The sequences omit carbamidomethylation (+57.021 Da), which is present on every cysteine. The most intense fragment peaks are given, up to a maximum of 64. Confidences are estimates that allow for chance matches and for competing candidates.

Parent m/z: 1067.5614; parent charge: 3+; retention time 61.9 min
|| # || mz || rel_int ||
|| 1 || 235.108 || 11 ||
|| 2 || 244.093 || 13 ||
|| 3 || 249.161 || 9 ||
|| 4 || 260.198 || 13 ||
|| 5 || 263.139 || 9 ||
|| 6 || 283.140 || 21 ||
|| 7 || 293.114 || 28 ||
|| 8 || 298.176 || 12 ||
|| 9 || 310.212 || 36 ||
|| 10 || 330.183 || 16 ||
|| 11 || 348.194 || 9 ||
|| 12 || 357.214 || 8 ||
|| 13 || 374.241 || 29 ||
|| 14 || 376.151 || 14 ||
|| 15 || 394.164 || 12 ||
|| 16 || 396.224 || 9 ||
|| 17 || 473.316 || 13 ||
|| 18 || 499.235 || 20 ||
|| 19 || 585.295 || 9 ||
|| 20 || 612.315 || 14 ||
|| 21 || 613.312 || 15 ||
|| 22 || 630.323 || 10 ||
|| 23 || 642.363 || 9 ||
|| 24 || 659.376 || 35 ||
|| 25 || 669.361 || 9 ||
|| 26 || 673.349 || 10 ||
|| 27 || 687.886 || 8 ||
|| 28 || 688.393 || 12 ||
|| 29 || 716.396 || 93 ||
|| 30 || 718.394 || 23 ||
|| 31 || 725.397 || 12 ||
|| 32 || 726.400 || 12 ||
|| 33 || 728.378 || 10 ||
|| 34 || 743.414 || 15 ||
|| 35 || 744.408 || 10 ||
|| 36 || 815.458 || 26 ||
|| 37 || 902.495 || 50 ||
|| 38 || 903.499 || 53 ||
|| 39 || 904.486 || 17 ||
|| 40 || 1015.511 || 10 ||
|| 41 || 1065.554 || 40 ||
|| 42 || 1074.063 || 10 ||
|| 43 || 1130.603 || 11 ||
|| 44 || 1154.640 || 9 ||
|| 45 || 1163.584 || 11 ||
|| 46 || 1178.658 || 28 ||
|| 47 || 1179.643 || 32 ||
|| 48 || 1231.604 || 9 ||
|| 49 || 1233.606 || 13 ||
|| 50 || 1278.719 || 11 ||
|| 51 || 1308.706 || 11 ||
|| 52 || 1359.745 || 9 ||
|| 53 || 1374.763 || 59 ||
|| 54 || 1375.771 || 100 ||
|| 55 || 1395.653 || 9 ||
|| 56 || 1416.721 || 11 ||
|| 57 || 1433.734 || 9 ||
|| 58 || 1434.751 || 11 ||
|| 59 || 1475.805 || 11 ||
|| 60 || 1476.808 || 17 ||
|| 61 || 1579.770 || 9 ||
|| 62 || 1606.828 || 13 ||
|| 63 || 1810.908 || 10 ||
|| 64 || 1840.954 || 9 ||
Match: LSFPNALGFQSSIAYETPVLYSVGGEVNLK
P(correct): 99%
Other candidates: none found
Monoisotopic mass: 3199.6441 Da
Precursor mass error: +5.7 ppm
Share of listed intensity explained: 63%
From protein: Vitellogenin B (A0A4Y5R7W2)
Residues: 465-494
Neutral mass: 3199.662 Da
Order not shown by the fragments: L1-F3, P4-A6, G8-A14, Y15-E16, P18-V19, G25-E26, L29-K30
Fragment ions:
  260.20 y2
  374.24 y3
  473.32 y4
  659.38 y6
  330.18 y6(2+)
  716.40 y7
  815.46 y8
  902.50 y9
  1065.55 y10
  1178.66 y11
  1374.76 y13
  687.89 y13(2+)
  1475.81 y14
  348.19 b3
  630.32 b6
  743.41 b7
  1433.73 b14
  357.21 y3-NH3
  612.32 b6-H2O
  725.40 b7-H2O
  1231.60 b12-H2O
  1416.72 b14-NH3
  1579.77 b15-NH3
  235.11 int SF
  244.09 int GGE
  283.14 int PNA
  293.11 int YE
  298.18 int TPV
  310.21 int PVL
  376.15 int YET-H2O
  394.16 int YET
  396.22 int PNAL
  688.39 y13(2+) iso1
  903.50 y9 iso1
  1476.81 y14 iso1

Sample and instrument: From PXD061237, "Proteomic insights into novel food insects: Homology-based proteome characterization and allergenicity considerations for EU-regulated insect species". Conditions of this sample: material: dried whole insect powder. Digestion enzyme: trypsin. Data acquired on Q Exactive HF.